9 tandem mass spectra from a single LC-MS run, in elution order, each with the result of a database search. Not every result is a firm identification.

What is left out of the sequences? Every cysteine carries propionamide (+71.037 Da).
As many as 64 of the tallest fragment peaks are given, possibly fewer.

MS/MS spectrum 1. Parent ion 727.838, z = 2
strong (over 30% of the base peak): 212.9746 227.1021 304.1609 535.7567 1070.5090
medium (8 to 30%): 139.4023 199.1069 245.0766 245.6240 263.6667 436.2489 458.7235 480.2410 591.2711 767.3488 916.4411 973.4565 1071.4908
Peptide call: GTPEPGPLN(deam)ATDER
Match probability: 85%
Share of listed intensity explained: 78% | From protein: Aspartyl aminopeptidase (DNPEP, Q2HJH1)
Peak annotations:
304.1609: y2 +ER
591.2711: y5 +ATD
916.4411: y8 +PLN(deam)
458.7235: y8++
973.4565: y9 +G
1070.5090: y10 +P
535.7567: y10++
199.1069: internal TP
227.1021: internal PE
245.0766: internal DE
480.2410: internal PGPLN(deam)

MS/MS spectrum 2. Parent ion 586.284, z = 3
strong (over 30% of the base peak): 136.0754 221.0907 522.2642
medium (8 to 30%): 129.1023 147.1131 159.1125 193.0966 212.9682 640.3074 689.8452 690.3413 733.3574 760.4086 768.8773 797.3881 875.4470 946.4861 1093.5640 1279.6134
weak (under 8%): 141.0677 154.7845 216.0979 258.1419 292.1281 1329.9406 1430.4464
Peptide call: YGASVGEFADKLN(deam)EQK
Match probability: 60%
Next best: YGASVGEFADKLNEQ(deam)K (35%)
The fragments leave the site open.
From protein: ATP synthase peripheral stalk subunit b, mitochondrial (ATP5PB, P13619)
Peak annotations (top candidate):
147.1131: y1 +K
760.4086: y6
875.4470: y7 +D
946.4861: y8 +A
1093.5640: y9 +F
1279.6134: y11 +GE
640.3074: y11++
689.8452: y12++ +V
733.3574: y13++ +S
768.8773: y14++ +A
797.3881: y15++ +G
221.0907: b2 +YG
292.1281: b3 +A
129.1023: y1-H2O
258.1419: y2-NH3
193.0966: a2
216.0979: internal GAS
136.0754: immonium Y
690.3413: y12++ M+1

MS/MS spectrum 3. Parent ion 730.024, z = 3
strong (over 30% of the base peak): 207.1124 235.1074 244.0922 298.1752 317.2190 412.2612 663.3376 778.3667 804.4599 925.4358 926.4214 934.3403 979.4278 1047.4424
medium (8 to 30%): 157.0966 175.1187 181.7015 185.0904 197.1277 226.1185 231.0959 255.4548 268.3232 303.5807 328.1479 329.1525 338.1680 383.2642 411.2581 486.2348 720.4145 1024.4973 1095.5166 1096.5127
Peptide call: AYLTEESGQIAVFDATNTTR isolated at M+1
Match probability: 90%
Share of listed intensity explained: 34%
Peak annotations:
175.1187: y1 +R
663.3376: y6
778.3667: y7 +D
925.4358: y8 +F
1024.4973: y9 +V
235.1074: b2 +AY
979.4278: b9
207.1124: a2

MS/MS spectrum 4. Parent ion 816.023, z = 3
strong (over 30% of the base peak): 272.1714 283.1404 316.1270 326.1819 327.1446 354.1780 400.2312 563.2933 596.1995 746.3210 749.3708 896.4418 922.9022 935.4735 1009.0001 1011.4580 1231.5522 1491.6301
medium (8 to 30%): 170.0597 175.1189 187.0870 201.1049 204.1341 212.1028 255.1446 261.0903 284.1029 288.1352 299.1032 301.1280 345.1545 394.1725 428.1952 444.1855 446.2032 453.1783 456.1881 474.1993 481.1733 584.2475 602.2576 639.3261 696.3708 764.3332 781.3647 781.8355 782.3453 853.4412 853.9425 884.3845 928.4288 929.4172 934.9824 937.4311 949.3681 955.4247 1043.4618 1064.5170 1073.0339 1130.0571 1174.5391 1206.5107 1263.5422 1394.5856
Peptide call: GTWEQPGGAAPM(diox)GYDFWYQPR
Match probability: 80%
Next best: GTWEQPGGAAPMGYDFW(diox)YQPR (5%)
The fragments leave the site open.
From protein: Methanethiol oxidase (SELENBP1, Q2KJ32)
Peak annotations (top candidate):
175.1189: y1 +R
272.1714: y2 +P
400.2312: y3 +Q
563.2933: y4 +Y
749.3708: y5 +W
896.4418: y6 +F
1011.4580: y7 +D
1174.5391: y8 +Y
1231.5522: y9 +G
1394.5856: y10 +M(diox)
1491.6301: y11 +P
746.3210: y11++
781.8355: y12++ +A
922.9022: y16++
345.1545: b3 +GTW
474.1993: b4 +E
602.2576: b5 +Q
884.3845: b9
955.4247: b10 +A
255.1446: y2-NH3
327.1446: b3-H2O
456.1881: b4-H2O
584.2475: b5-H2O
446.2032: a4
212.1028: internal PGG
261.0903: internal PM(diox)
283.1404: internal QPG
288.1352: internal TW
316.1270: internal WE
354.1780: internal PGGAA
444.1855: internal WEQ
481.1733: internal PM(diox)GY
596.1995: internal PM(diox)GYD

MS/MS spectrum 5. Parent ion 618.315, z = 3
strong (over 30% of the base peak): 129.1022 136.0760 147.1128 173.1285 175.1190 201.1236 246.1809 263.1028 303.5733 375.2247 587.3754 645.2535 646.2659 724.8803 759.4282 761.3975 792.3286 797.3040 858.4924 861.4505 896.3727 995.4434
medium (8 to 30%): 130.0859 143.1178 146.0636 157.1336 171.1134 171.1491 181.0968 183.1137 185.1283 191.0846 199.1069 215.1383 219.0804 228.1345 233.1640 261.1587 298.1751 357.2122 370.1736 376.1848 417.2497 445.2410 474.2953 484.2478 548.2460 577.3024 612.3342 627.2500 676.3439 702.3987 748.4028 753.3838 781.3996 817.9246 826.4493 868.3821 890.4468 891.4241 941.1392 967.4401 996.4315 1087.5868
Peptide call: MSINAEEVVVGDLVEVK + a sodium ion in place of a proton (+21.982 Da) (site open)
Match probability: 90%
From protein: Sodium/potassium-transporting ATPase subunit alpha-1 (ATP1A1, Q08DA1)
Peak annotations:
147.1128: y1 +K
246.1809: y2 +V
375.2247: y3 +E
474.2953: y4 +V
587.3754: y5 +L
702.3987: y6 +D
759.4282: y7 +G
858.4924: y8 +V
761.3975: y14++
817.9246: y15++ +I
861.4505: y16++ +S
219.0804: b2 +MS
797.3040: b7
896.3727: b8 +V
995.4434: b9 +V
129.1022: y1-H2O
130.0859: y1-NH3
357.2122: y3-H2O
191.0846: a2
868.3821: a8
173.1285: internal SI-CO
183.1137: internal SI-H2O
201.1236: internal SI
228.1345: internal IN

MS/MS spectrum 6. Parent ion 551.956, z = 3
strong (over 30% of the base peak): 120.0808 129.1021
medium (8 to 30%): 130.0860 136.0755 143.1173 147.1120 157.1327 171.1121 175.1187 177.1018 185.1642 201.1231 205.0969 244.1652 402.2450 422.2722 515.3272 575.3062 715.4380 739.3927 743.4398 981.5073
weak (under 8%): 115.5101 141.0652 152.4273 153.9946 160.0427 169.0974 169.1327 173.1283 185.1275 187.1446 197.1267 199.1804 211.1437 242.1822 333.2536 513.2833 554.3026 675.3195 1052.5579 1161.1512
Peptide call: FGIADPAEIMWFKK isolated at M+1
Match probability: 99%
Share of listed intensity explained: 46% | From protein: Peroxisomal acyl-coenzyme A oxidase 1 (ACOX1, Q3SZP5)
Peak annotations:
147.1120: y1 +K
422.2722: y3 +FK
739.3927: y5 +MW
981.5073: y7 +EI
1052.5579: y8 +A
575.3062: y9++ +P
205.0969: b2 +FG
129.1021: y1-H2O
130.0860: y1-NH3
177.1018: a2
120.0808: immonium F

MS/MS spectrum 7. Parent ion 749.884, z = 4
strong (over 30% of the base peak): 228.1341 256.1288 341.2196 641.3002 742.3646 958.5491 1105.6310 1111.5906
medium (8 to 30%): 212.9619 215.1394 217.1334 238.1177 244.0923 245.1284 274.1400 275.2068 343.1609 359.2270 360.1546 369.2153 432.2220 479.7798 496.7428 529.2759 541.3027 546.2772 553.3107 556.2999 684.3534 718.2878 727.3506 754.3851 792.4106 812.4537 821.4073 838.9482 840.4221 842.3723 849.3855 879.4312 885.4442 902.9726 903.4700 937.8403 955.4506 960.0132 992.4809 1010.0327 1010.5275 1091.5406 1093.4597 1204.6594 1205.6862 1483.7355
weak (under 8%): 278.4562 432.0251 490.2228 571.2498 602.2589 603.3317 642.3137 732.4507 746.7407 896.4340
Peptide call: NIIPFDQM(ox)TIEDLN(deam)EVFPETKLDKK isolated at M+2
Match probability: 80%
Next best: NIIPFDQM(ox)TIEDLNEVFPETKLDKK isolated at M+3 (5%)
A deamidated peptide is hard to tell from a heavier isotope of the unmodified one.
From protein: ATP synthase peripheral stalk subunit d, mitochondrial (ATP5PD, P13620)
Peak annotations (top candidate):
275.2068: y2 +KK
732.4507: y6
958.5491: y8 +PE
479.7798: y8++
1105.6310: y9 +F
553.3107: y9++
369.2153: y9+++
838.9482: y14++
903.4700: y15++ +E
960.0132: y16++ +I
1010.5275: y17++ +T
885.4442: y22+++
228.1341: b2 +NI
341.2196: b3 +I
360.1546: internal PFD
684.3534: internal PETKLD

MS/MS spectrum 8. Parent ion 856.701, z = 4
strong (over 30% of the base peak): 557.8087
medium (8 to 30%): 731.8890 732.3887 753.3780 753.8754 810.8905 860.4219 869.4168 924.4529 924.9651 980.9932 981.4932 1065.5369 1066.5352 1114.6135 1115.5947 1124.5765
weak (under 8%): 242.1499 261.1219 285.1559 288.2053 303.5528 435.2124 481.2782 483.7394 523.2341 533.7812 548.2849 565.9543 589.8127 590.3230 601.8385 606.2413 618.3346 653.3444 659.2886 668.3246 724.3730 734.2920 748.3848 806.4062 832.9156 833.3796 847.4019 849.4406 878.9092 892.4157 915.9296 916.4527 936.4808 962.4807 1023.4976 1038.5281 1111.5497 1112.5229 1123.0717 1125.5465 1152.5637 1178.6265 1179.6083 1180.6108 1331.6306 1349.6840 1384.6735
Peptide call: YPPGPM(ox)PLPVLGNLLQVDFEDPRPSFNQLR isolated at M+1
Match probability: 65%
Next best: YPP(ox)GPMPLPVLGNLLQVDFEDPRPSFNQLR isolated at M+1 (20%)
The fragments leave the site open.
Peak annotations (top candidate):
288.2053: y2 +LR
1114.6135: y9
557.8087: y9++
753.3780: y12++ +FED
810.8905: y13++ +D
860.4219: y14++ +V
924.4529: y15++ +Q
980.9932: y16++ +L
1123.0717: y19++ +GNL
1179.6083: y20++ +L
261.1219: b2 +YP
659.2886: b6
869.4168: b8 +PL
1065.5369: b10 +PV
1178.6265: b11 +L
1349.6840: b13 +GN
915.9296: y15-NH3++
242.1499: internal LQ
285.1559: internal LGN
481.2782: internal PVLGN
753.8754: y12++ M+1
981.4932: y16++ M+1
1066.5352: b10 M+1

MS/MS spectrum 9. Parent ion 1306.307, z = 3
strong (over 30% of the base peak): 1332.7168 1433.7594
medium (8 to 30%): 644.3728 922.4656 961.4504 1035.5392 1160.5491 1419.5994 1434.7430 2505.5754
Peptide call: DLMDDLKSELSGNFEQVILGM(ox)MTPTVLYDVQELR isolated at M+1
Match probability: 35%
Next best: DLMDDLKSELSGNFEQVILGMM(ox)TPTVLYDVQELR isolated at M+1 (25%)
The fragments leave the site open.
Peak annotations (top candidate):
644.3728: y5
922.4656: y7 +YD
1035.5392: y8 +L
1332.7168: y11 +PTV
1433.7594: y12 +T
1160.5491: b10
961.4504: b17++

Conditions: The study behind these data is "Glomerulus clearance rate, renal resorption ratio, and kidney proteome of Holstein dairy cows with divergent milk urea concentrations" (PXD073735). The sample is from Bos taurus. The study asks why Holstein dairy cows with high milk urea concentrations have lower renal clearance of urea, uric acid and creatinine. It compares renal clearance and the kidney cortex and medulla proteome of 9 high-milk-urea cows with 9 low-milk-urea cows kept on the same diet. Recorded for this sample: strain: German Holstein; material: kidney cortex and medulla; medium: total mixed ration, 15% crude protein. The peptides result from digestion with trypsin. Run on Q Exactive HF.